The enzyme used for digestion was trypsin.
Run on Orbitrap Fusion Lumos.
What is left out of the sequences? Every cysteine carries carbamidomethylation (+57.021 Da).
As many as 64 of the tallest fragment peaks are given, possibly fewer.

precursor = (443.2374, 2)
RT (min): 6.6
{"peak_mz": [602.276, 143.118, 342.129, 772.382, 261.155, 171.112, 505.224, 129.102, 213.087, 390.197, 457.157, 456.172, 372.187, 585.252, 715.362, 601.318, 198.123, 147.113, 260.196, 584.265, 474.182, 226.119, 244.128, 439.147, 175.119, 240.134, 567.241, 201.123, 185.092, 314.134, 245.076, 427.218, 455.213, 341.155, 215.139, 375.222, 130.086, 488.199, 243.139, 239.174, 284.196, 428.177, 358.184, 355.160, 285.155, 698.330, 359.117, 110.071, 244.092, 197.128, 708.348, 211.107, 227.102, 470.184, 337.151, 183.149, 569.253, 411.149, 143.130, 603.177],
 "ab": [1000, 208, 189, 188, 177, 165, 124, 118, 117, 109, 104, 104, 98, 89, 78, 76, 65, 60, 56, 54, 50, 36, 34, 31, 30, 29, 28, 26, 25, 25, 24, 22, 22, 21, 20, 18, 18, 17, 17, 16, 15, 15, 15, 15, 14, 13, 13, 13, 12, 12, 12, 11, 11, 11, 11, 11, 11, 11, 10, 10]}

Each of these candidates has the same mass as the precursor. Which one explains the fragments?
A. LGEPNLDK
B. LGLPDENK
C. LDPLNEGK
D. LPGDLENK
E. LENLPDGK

Option B. Matching b and y ions: 6 for A, 10 for B, 2 for C, 4 for D and 3 for E.

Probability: 0.99
Interpreted peaks: 129.102 y1-H2O; 130.086 y1-NH3; 143.118 a2; 147.113 y1; 171.112 b2; 185.092 internal PD-CO; 213.087 internal PD; 244.092 internal EN; 244.128 y2-NH3; 245.076 internal DE; 261.155 y2; 284.196 b3; 342.129 internal PDE; 358.184 y6(2+); 359.117 internal DEN; 372.187 y3-H2O; 390.197 y3; 455.213 internal LPDE; 456.172 internal PDEN; 488.199 y4-NH3; 505.224 y4; 584.265 y5-H2O; 585.252 y5-NH3; 602.276 y5; 698.330 y6-NH3; 715.362 y6; 772.382 y7